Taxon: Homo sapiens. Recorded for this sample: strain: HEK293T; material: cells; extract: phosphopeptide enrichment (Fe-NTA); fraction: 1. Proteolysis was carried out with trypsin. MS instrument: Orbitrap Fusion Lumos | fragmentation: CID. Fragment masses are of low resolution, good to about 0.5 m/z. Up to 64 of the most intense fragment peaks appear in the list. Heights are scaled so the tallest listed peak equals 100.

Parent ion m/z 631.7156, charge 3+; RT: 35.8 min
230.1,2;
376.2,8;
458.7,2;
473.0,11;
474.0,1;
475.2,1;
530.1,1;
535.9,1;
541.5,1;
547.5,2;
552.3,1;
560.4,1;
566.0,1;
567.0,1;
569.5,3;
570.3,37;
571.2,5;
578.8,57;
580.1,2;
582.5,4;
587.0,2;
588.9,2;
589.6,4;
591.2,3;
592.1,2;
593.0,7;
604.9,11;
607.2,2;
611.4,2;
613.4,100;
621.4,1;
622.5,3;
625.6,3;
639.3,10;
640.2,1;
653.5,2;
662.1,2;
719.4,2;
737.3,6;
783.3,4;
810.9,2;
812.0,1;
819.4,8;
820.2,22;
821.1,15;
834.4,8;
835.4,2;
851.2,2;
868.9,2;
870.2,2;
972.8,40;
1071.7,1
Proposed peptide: [TMT6plex]-K[TMT6plex]K[TMT6plex]PDS[Phospho]PPK[TMT6plex] (confidence 99%)
Error: -3.1 ppm
Bond coverage: 4 of 7
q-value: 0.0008
Protein match: Remodeling and spacing factor 1 (RSF1, Q96T23)
Species: Homo sapiens
Precursor neutral mass: 1892.125 Da
Residues the ladder does not order: K1-K2, P3-D4
What each peak is:
376.2,y(1)
473.0,b(2)²⁺
570.3,y(3)
571.2,y(3) M+1
578.8,b(4)²⁺
604.9,y(7)-H3PO4²⁺
613.4,b(5)-H3PO4²⁺
625.6,prec-H2O³⁺
639.3,y(4)-H3PO4
640.2,y(4)-H3PO4 M+1
662.1,b(6)-H3PO4²⁺
737.3,y(4)
834.4,y(5)-H2O
835.4,y(5)-H2O M+1